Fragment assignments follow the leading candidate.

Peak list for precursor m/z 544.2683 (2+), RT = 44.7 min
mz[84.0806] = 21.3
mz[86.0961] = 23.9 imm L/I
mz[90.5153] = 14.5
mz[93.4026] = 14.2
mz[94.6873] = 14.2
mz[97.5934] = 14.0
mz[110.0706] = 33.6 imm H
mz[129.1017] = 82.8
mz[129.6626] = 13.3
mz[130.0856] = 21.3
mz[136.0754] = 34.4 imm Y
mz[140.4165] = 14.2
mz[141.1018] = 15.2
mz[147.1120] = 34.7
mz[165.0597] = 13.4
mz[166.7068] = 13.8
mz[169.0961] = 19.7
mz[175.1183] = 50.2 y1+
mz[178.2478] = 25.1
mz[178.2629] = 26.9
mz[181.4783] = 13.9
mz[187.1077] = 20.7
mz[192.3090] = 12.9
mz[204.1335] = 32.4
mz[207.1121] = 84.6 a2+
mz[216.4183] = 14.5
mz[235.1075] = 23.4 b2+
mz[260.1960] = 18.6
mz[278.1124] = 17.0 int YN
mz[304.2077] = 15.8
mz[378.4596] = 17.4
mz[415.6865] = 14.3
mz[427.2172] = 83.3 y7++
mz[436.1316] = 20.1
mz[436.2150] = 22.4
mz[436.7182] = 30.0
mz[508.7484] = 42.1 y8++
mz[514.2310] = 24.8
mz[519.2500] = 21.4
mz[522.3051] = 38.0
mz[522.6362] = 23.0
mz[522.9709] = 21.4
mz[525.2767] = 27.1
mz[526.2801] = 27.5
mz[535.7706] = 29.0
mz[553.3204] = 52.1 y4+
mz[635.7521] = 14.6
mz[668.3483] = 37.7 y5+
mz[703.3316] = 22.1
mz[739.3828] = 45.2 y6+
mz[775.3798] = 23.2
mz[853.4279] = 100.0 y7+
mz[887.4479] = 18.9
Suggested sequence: AYNADHQLR [0.99]
Modified residues: none | Elemental formula: C46H70N16O15 | Precursor mass error: +1.3 ppm | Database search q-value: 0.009 | Precursor neutral mass: 1086.522 Da | Residues whose order the peaks leave open: H6-L8

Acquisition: Sample details: organism: Saccharomyces cerevisiae. The proteins were cleaved with trypsin. Dissociation method: HCD.